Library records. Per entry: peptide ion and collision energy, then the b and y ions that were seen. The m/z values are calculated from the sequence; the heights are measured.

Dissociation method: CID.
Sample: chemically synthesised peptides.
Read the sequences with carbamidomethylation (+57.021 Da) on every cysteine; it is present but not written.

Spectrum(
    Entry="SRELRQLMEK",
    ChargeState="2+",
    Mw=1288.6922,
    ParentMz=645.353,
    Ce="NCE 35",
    mz_values=np.array([244.140,276.155,321.688,373.183,385.717,407.196,442.259,459.265,486.267,507.779,520.280,523.787,572.301,648.339,770.427,804.440,883.511,917.524,1014.551,1046.566,1143.594]),
    intensity_values=np.array([7,2,3,12,6,5,7,2,6,21,5,3,100,1,4,2,2,14,4,10,4]),
    ann=["b2","y2","b5^2","b3","b6^2","y3","b7^2","y7^2","b4","b8^2","y4","y8^2","b9^2","y5","b6","y6","b7","y7","b8","y8","b9"]
)

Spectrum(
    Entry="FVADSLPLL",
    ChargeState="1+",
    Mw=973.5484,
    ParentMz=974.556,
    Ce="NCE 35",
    mz_values=np.array([318.181,342.239,433.208,455.323,520.240,542.355,633.324,657.382,728.419,730.377,843.461]),
    intensity_values=np.array([1,12,10,2,1,3,100,2,6,6,24]),
    ann=["b3","y3","b4","y4","b5","y5","b6","y6","y7","b7","b8"]
)

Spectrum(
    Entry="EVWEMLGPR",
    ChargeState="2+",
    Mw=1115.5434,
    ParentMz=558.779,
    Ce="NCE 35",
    mz_values=np.array([175.119,229.118,272.172,287.163,329.193,351.684,415.198,442.277,444.723,494.258,544.240,573.318,675.281,702.360,788.365,845.386,888.440,942.439,987.508]),
    intensity_values=np.array([2,6,15,1,100,1,2,29,35,1,4,29,4,20,18,5,33,1,1]),
    ann=["y1","b2","y2","y5^2","y3","y6^2","b3","y4","y7^2","y8^2","b4","y5","b5","y6","b6","b7","y7","b8","y8"]
)

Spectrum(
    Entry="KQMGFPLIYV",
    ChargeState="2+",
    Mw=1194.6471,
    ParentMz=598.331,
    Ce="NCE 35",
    mz_values=np.array([257.161,281.150,345.176,388.201,394.234,401.718,445.223,458.260,507.318,539.791,592.291,604.370,689.344,751.439,802.428,808.460,915.512,939.501,1067.559,1078.575]),
    intensity_values=np.array([1,52,1,3,5,1,4,9,1,79,20,10,1,1,13,2,100,2,1,6]),
    ann=["b2","y2","b6^2","b3","y3","b7^2","b4","b8^2","y4","b9^2","b5","y5","b6","y6","b7","y7","b8","y8","y9","b9"]
)

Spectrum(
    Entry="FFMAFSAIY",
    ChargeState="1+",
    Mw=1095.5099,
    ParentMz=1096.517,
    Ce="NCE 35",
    mz_values=np.array([366.202,426.185,453.234,497.222,600.303,644.290,671.340,731.322,802.359,802.380,915.443,949.449]),
    intensity_values=np.array([1,1,1,4,2,7,3,4,39,39,100,1]),
    ann=["y3","b3","y4","b4","y5","b5","y6","b6","b7","y7","b8","y8"]
)

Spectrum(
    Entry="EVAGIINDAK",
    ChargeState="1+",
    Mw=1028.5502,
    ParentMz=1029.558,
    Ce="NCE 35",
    mz_values=np.array([300.155,333.177,357.177,447.220,470.261,560.304,583.345,673.388,697.388,730.409,801.446,812.415,883.452,900.515]),
    intensity_values=np.array([1,5,5,60,26,77,19,14,7,64,100,42,19,24]),
    ann=["b3","y3","b4","y4","b5","y5","b6","y6","b7","y7","y8","b8","b9","y9"]
)

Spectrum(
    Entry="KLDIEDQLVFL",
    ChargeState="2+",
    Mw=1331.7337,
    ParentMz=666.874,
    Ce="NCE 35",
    mz_values=np.array([242.186,279.170,300.174,357.213,378.239,421.716,470.297,478.258,491.323,527.793,599.340,601.327,619.381,714.367,734.408,842.425,863.451,955.509,976.535,1054.578,1091.562,1201.646,1204.646]),
    intensity_values=np.array([1,42,1,1,2,1,3,2,1,15,4,42,1,3,1,3,2,12,1,100,1,4,1]),
    ann=["b2","y2","b5^2","b3","y3","b7^2","b4","b8^2","y4","b9^2","b5","b10^2","y5","b6","y6","b7","y7","b8","y8","b9","y9","b10","y10"]
)

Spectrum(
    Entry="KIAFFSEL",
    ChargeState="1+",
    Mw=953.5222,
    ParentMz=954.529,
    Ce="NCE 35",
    mz_values=np.array([313.223,348.177,460.292,495.245,607.360,642.313,694.392,713.350,823.435,826.435]),
    intensity_values=np.array([3,4,16,5,47,10,27,5,100,5]),
    ann=["b3","y3","b4","y4","b5","y5","b6","y6","b7","y7"]
)

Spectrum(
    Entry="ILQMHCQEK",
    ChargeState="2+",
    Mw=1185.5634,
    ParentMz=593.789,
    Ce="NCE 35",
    mz_values=np.array([227.175,276.155,351.155,355.234,392.186,404.214,456.215,480.705,486.274,520.736,537.247,564.245,623.333,701.304,783.364,832.344,911.423,960.403,1040.465,1073.487]),
    intensity_values=np.array([17,4,5,33,1,5,1,52,7,3,100,52,22,76,8,91,11,63,26,4]),
    ann=["b2","y2","y5^2","b3","b6^2","y3","b7^2","y7^2","b4","b8^2","y8^2","y4","b5","y5","b6","y6","b7","y7","b8","y8"]
)

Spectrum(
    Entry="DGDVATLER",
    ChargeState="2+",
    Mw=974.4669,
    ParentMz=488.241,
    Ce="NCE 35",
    mz_values=np.array([173.056,175.119,288.083,295.169,304.162,387.151,402.217,417.246,430.727,458.188,518.293,559.236,589.330,672.320,688.399,801.362,803.426,860.447]),
    intensity_values=np.array([3,7,8,1,3,2,20,2,6,9,1,1,1,1,100,2,2,1]),
    ann=["b2","y1","b3","y5^2","y2","b4","y7^2","y3","y8^2","b5","y4","b6","y5","b7","y6","b8","y7","y8"]
)

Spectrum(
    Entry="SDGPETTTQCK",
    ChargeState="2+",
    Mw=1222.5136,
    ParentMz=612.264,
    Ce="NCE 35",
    mz_values=np.array([203.066,260.088,307.143,357.140,369.676,434.197,435.202,482.724,486.183,511.235,536.250,587.231,637.297,688.278,738.345,789.326,867.388,917.385,964.440,1021.462,1077.415]),
    intensity_values=np.array([3,2,36,18,1,1,9,43,14,100,33,16,39,13,41,4,6,36,6,7,13]),
    ann=["b2","b3","y2","b4","y6^2","y7^2","y3","y8^2","b5","y9^2","y4","b6","y5","b7","y6","b8","y7","b9","y8","y9","b10"]
)

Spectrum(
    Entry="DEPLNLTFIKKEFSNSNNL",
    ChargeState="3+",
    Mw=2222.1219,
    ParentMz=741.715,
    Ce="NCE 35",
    mz_values=np.array([245.077,246.145,342.130,360.188,447.220,455.214,526.754,561.263,569.257,586.322,590.801,647.344,648.295,650.369,682.341,714.890,720.878,771.402,783.388,788.424,795.363,827.944,831.940,884.965,888.962,924.406,930.457,932.478,941.507,990.033,1043.541,1052.501,1054.555,1171.636,1180.596,1299.731,1440.748]),
    intensity_values=np.array([5,1,1,1,1,1,1,1,1,1,1,1,3,1,1,2,3,3,1,1,1,2,1,6,1,5,1,1,4,100,1,1,1,1,1,1,1]),
    ann=["b2","y2","b3","y3","y4","b4","y9^2","y5","b5","b10^2","y10^2","y11^2","y6","b11^2","b6","b12^2","y12^2","y13^2","b7","b13^2","y7","y14^2","b14^2","y15^2","b15^2","y8","b8","b16^2","y16^2","y17^2","b9","y9","y18^2","b10","y10","b11","y12"]
)

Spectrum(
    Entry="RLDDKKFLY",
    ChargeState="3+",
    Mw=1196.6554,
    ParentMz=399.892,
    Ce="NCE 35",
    mz_values=np.array([182.081,193.113,250.627,270.192,295.165,314.674,349.715,378.722,385.219,407.229,442.234,452.256,464.742,500.246,508.798,570.329,628.341,698.424,756.436,813.451,903.505,928.477,1041.562]),
    intensity_values=np.array([14,1,1,1,2,1,30,4,83,100,1,3,1,22,22,6,1,1,1,1,1,1,1]),
    ann=["y1","b3^2","b4^2","b2","y2","b5^2","y5^2","b6^2","b3","y6^2","y3","b7^2","y7^2","b4","b8^2","y4","b5","y5","b6","y6","b7","y7","y8"]
)